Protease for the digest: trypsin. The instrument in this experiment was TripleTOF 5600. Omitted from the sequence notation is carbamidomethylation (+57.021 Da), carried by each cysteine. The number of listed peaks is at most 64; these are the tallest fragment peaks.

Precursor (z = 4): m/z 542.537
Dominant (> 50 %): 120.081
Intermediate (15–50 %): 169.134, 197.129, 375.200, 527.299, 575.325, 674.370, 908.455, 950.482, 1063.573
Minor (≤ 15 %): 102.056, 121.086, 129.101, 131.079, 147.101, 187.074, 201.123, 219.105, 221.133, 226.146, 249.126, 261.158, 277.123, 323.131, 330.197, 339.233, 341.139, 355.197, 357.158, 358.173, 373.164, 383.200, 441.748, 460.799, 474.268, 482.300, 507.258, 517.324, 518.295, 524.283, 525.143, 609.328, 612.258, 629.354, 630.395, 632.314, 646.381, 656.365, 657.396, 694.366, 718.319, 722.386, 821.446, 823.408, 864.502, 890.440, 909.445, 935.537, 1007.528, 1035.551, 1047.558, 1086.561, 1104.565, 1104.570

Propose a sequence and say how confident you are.
KPIGMFFELPVGEFTVNNK
How sure: 0.99
Lower-ranked matches: none found

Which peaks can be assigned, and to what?
102.056 [E immonium]; 120.081 [F immonium]; 121.086 [F immonium iso1]; 131.079 [y2++]; 169.134 [internal PV-CO]; 187.074 [internal GE]; 197.129 [internal PV]; 201.123 [internal TV]; 249.126 [internal FT]; 261.158 [y2]; 339.233 [b3]; 358.173 [y3-NH3]; 375.200 [y3]; 474.268 [y4]; 527.299 [b5]; 575.325 [y5]; 609.328 [y11++]; 646.381 [a6]; 656.365 [b6-H2O]; 674.370 [b6]; 722.386 [y6]; 821.446 [b7]; 890.440 [y8-H2O]; 908.455 [y8]; 950.482 [b8]; 1007.528 [y9]; 1063.573 [b9]; 1086.561 [y10-H2O]; 1104.570 [y10]